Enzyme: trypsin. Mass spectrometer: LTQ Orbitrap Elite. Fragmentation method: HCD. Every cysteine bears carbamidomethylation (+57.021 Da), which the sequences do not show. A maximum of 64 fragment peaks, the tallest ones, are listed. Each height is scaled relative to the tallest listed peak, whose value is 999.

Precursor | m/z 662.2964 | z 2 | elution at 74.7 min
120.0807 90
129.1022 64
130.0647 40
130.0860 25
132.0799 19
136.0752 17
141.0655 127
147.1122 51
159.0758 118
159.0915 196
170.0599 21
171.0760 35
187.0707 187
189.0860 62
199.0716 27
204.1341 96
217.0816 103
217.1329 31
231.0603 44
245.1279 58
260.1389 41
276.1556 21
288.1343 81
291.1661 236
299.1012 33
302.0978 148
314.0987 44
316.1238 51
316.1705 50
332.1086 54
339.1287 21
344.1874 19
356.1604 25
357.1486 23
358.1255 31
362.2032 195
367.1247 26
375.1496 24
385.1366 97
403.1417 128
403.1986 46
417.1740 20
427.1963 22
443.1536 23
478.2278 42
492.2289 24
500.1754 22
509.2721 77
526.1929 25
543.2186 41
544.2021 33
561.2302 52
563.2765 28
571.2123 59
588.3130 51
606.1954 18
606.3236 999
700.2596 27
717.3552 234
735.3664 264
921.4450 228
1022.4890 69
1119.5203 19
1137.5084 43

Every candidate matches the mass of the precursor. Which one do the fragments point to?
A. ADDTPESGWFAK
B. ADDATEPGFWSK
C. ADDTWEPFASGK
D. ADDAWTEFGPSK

The answer is C, ADDTWEPFASGK. Matched b and y ions per candidate: 7 for A, 5 for B, 12 for C and 5 for D.

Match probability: 99%
Fragment ions:
606.32: y6+
735.37: y7+
291.17: y3+
717.36: y7-H2O+
921.45: y8+
159.09: Imm-W
362.20: y4+
187.07: b2+
302.10: b3+
403.14: b4+
159.08: a2+
217.08: int(DT)
385.14: b4-H2O+
204.13: y2+
120.08: Imm-F
288.13: int(TW)
509.27: y5+
1022.49: y9+
129.10: y1-H2O+
189.09: int(DT-CO)
571.21: b5-H2O+
245.13: int(PF)
332.11: int(DDT)
147.11: y1+
588.31: y6-H2O+
403.20: int(PFAS)
314.10: int(DDT-H2O)
231.06: int(DD)
260.14: int(TW-CO)
217.13: int(PF-CO)
199.07: int(DT-H2O)
700.26: b6-H2O+
130.09: y1-NH3+
375.15: a4+
417.17: int(TWE)